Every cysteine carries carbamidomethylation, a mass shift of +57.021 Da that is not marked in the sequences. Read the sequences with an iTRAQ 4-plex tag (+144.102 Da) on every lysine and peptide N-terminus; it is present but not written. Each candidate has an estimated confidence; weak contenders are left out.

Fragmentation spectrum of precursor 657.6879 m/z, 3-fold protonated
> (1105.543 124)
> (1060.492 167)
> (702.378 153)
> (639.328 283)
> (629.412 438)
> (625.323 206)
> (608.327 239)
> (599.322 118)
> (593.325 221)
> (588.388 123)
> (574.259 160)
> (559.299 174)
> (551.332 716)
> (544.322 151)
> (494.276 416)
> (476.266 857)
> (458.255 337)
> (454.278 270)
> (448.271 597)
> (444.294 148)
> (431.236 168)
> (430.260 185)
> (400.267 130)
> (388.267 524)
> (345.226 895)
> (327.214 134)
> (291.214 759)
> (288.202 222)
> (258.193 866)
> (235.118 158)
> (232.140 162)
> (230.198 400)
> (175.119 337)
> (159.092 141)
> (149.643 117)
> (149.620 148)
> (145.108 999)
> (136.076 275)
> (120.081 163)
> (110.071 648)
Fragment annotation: 291.214 -> y1 +K, 454.278 -> y2 +Y, 551.332 -> y3 +P, 232.140 -> b1 +S, 476.266 -> b3 +FP, 458.255 -> b3-H2O, 448.271 -> a3, 110.071 -> imm H, 120.081 -> imm F, 136.076 -> imm Y, 159.092 -> imm W, 145.108 -> intact tag
Likeliest peptide: SFPHAGTWLAAHPYK
Confidence: fairly confident
Precursor error: +0.6 ppm; Explained intensity: 44%; Backbone bonds with an ion: 5 of 14; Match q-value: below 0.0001

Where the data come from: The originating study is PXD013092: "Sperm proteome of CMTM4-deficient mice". The sample originates from Mus musculus. Sample details: material: sperm; itraq mix: Cmtm4 knockout and wild type. Proteins were digested with trypsin. Instrument for these spectra: Q Exactive.